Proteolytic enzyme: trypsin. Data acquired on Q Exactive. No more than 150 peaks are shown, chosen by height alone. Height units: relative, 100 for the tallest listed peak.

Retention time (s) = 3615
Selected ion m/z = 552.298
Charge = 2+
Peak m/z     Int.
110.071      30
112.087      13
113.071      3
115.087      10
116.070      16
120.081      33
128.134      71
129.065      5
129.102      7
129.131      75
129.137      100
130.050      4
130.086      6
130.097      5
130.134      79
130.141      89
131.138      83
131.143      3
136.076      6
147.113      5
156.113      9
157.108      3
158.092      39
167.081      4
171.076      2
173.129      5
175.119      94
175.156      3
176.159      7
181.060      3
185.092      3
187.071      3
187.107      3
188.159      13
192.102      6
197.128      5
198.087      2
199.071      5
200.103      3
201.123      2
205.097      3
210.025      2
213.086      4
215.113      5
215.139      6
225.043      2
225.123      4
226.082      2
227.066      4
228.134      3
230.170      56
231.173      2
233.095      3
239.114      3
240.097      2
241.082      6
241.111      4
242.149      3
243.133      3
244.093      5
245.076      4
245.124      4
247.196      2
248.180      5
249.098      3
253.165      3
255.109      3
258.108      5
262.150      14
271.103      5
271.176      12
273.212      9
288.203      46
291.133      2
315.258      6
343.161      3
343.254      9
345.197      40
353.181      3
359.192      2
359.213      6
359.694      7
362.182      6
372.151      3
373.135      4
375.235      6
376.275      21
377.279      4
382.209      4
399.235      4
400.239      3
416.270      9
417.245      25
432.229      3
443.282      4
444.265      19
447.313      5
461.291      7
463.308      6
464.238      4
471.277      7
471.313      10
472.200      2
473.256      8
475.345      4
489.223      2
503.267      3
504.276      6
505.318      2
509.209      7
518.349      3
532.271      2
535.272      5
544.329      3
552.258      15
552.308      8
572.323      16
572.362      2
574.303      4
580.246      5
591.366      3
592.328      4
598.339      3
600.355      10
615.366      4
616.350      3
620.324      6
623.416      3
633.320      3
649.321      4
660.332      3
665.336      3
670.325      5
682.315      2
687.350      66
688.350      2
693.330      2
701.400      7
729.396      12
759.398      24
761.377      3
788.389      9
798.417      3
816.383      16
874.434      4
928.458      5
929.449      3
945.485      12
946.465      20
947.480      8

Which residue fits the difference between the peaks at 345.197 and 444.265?
Observed 99.068, residue mass 99.068, matched to valine (V).

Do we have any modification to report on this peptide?
Yes. Modification list: a TMT 6/10/11-plex tag on the N-terminus.

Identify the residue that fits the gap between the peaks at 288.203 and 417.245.
The peaks are 129.042 apart, matching glutamate (E) with residue mass 129.043.

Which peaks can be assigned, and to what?
y1 +R 175.119
y2 +L 288.203
y3 +E 417.245
y4 +D 532.271
y5 +Q 660.332
y6 +V 759.398
b1 +[TMT6plex]-D 345.197
b2 +V 444.265
b3 +Q 572.323
b4 +D 687.350
y1-H2O 157.108
y1-NH3 158.092
y2-NH3 271.176
y3-H2O 399.235
b4-NH3 670.325
a2 416.270
a3 544.329
int EL-CO 215.139
int EL-H2O 225.123
int DE-H2O 227.066
int VQ 228.134
int EL 243.133
int QD 244.093
int DE 245.076
int VQD 343.161
int QDE 373.135
int VQDE 472.200
imm(R-NH3) 112.087
intact tag 230.170
tag reporter 128.134
tag reporter 129.131
tag reporter 129.137
tag reporter 130.134
tag reporter 130.141
tag reporter 131.138
tag reporter 131.143
intact tag+i 231.173
b4+i 688.350

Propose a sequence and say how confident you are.
[TMT6plex]-DVQDELR
Match confidence: 0.99
Runners-up: none
Apparently also in the isolation window: [TMT6plex]-IQEESLR [z=2] - y3 375.235, b2 471.313, y4 504.276, b3 600.355, y5 633.320, b4 729.396, y6 761.377